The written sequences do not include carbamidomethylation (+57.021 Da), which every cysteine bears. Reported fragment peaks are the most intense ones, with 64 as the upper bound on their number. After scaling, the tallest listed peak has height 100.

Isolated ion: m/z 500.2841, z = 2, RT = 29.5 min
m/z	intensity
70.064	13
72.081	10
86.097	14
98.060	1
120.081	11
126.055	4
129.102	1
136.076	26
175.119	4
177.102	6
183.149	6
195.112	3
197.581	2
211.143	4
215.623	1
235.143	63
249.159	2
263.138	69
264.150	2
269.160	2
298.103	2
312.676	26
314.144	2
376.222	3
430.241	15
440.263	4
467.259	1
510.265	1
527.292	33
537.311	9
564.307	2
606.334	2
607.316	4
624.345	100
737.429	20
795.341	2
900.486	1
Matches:
#1 VYLPPPGTR [high, 99%]
Mods: none
Formula: C47H74N12O12
Backbone bonds with an ion: 6 of 8
Observed mass: 998.554 Da
Order not shown by the fragments: P6-T8
What each peak is: 624.345 (y6), 263.138 (b2), 235.143 (a2), 527.292 (y5), 312.676 (y6++), 136.076 (imm. Y), 737.429 (y7), 430.241 (y4), 86.097 (imm. L/I), 70.064 (imm. P), 72.081 (imm. V), 183.149 (LP-CO internal), 211.143 (LP internal), 607.316 (y6-NH3), 175.119 (y1), 195.112 (PP internal), 376.222 (b3), 606.334 (y6-H2O), 264.150 (y5++), 510.265 (y5-NH3), 215.623 (y4++), 900.486 (y8)

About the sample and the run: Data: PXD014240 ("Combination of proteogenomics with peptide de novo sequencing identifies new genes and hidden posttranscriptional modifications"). The sample comes from Sordaria macrospora. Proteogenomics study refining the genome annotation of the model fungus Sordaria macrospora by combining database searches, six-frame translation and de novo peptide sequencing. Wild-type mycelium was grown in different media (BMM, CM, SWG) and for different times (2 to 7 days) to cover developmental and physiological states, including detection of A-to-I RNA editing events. Proteolysis was carried out with trypsin.